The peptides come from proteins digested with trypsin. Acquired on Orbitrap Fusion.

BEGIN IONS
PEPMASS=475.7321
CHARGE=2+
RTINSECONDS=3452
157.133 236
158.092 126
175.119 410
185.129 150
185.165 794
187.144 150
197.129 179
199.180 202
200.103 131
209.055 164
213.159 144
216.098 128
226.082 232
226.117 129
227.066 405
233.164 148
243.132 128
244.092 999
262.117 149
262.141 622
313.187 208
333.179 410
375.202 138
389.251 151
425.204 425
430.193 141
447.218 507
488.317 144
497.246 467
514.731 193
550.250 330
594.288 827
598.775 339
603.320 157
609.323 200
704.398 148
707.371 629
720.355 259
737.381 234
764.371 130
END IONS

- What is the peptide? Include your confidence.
  DQLFNADK
Est. probability: 0.99

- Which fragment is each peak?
  y2 262.14 | y3 333.18 | y4 447.22 | y5 594.29 | y6 707.37 | b2 244.09 | y4-NH3 430.19 | b2-H2O 226.08 | b2-NH3 227.07 | a2 216.10 | internal FN 262.12 | internal LFN 375.20

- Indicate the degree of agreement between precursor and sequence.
  The calculated value is m/z 475.7325, and the resulting error is -0.9 ppm.

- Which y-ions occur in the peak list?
  y2, y3, y4, y5 and y6.

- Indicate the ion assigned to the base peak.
  Assignment for m/z 244.092: b2, i.e. the first 2 residues (DQ), charge 1+.

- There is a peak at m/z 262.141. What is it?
  Ion: y2. m/z: 262.141. Corresponds to the last 2 residues (DK), charge 1+.